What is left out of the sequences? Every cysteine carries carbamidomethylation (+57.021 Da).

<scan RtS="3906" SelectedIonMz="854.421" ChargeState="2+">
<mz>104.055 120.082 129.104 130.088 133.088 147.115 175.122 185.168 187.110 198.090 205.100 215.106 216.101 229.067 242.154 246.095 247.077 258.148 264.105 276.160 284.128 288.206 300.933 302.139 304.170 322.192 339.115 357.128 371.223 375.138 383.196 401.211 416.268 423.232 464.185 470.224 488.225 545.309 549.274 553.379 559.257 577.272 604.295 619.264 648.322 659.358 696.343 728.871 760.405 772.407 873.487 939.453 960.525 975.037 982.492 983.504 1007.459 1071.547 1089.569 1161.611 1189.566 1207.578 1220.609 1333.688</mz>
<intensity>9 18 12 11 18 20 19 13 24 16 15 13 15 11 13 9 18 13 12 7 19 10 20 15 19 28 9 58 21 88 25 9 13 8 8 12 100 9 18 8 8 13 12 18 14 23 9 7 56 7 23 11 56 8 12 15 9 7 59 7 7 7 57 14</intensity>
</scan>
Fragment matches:
mz,ion
175.122,y1
288.206,y2
416.268,y3
545.309,y4
659.358,y5
760.405,y6
873.487,y7
960.525,y8
1089.569,y9
1220.609,y10
1333.688,y11
247.077,b2
375.138,b3
488.225,b4
619.264,b5
1071.547,y9-H2O
229.067,b2-H2O
357.128,b3-H2O
198.090,internal-SQ-H2O
216.101,internal-SQ
242.154,internal-QL
104.055,imm M
Potential peptides:
* (fo)-MSQLMESITNEQLR (90%)
Modified residues: formylation on the N-terminus | Monoisotopic mass: 1706.7968 Da | Intensity explained: 56% | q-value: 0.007 | Neutral mass: 1706.827 Da | Stretches of unproven order: M1-S2

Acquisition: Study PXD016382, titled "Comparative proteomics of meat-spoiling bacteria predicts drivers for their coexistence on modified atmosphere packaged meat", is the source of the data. Conditions of this sample: material: bacterial cells; medium: meat simulation medium; time: exponential growth phase. Digestion enzyme: trypsin. Fragmentation: HCD; instrument: Q Exactive HF-X.